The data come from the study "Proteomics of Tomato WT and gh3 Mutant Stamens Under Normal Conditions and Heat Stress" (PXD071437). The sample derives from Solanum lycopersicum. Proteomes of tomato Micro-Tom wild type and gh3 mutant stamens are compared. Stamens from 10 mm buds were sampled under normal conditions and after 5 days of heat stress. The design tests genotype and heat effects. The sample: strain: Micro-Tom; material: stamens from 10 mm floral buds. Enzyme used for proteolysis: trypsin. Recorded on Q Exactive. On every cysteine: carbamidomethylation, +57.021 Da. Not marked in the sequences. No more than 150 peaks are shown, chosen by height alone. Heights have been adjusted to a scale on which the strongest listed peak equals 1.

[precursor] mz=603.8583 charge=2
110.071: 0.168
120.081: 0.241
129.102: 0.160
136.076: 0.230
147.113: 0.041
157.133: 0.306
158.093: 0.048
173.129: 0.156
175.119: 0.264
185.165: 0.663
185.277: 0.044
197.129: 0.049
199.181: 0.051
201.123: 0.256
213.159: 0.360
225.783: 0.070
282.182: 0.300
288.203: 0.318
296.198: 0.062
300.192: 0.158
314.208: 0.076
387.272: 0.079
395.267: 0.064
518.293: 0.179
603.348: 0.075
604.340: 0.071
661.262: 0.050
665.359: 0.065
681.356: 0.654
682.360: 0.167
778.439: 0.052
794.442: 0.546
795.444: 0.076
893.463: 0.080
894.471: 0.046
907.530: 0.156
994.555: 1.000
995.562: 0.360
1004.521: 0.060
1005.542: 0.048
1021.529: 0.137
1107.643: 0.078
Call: VLSLIYTEIR, probability 0.99
Chemical formula: C56H95N13O16
Calculated monoisotopic mass: 1205.7020 Da
Mass error: +0.1 ppm
Bonds covered: 8 of 9
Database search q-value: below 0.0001
Observed mass: 1205.702 Da
Residues the ladder does not order: T7-E8
Peaks accounted for: 175.119 -> y1 | 288.203 -> y2 | 518.293 -> y4 | 681.356 -> y5 | 794.442 -> y6 | 907.530 -> y7 | 994.555 -> y8 | 1107.643 -> y9 | 213.159 -> b2 | 300.192 -> b3 | 158.093 -> y1-NH3 | 282.182 -> b3-H2O | 395.267 -> b4-H2O | 185.165 -> a2 | 173.129 -> int. LS-CO | 201.123 -> int. LS | 296.198 -> int. LSL-H2O | 314.208 -> int. LSL | 136.076 -> Imm-Y | 682.360 -> y5+i | 795.444 -> y6+i | 995.562 -> y8+i